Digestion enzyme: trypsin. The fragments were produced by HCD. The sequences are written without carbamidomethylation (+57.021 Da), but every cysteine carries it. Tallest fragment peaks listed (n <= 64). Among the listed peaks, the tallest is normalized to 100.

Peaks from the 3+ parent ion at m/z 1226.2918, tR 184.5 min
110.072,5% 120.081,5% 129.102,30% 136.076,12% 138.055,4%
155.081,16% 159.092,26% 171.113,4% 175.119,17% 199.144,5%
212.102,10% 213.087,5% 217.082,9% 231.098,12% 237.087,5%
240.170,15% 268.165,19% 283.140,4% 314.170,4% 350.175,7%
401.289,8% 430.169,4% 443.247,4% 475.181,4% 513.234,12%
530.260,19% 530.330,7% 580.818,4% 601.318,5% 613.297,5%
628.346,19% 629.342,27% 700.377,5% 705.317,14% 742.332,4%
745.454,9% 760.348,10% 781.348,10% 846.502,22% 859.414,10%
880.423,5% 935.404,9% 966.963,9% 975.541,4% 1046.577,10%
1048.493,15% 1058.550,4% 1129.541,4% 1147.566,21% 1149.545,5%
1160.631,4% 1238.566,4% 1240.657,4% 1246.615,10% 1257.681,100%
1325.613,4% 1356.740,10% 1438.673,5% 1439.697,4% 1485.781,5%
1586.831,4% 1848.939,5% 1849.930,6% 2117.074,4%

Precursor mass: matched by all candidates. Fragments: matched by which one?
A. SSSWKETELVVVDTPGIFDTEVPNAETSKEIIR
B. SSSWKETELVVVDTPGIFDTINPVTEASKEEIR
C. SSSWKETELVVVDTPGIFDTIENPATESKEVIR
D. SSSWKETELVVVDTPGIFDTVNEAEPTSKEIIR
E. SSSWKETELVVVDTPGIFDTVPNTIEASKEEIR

Candidate A. Count of matched b and y ions: 21 for A, 10 for B, 10 for C, 14 for D and 10 for E.

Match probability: 99%
Interpreted peaks:
y1: 175.119
y3: 401.289
y4: 530.330
y6: 745.454
y7: 846.502
y8: 975.541
y9: 1046.577
y10: 1160.631
y10++: 580.818
y11: 1257.681
y11++: 629.342
y12: 1356.740
y13: 1485.781
y14: 1586.831
y16: 1848.939
y19++: 1058.550
b6: 705.317
b8: 935.404
b9: 1048.493
b10: 1147.566
b11: 1246.615
y11-NH3: 1240.657
b4-H2O: 430.169
b10-H2O: 1129.541
int(PG): 155.081
int(GI): 171.113
int(VV): 199.144
int(PN): 212.102
int(ET-H2O): 213.087
int(DT): 217.082
int(ET): 231.098
int(PGI): 268.165
int(PNA): 283.140
int(VVD): 314.170
int(TELV): 443.247
int(PGIFD): 530.260
imm(F): 120.081
imm(W): 159.092
y16 13C: 1849.930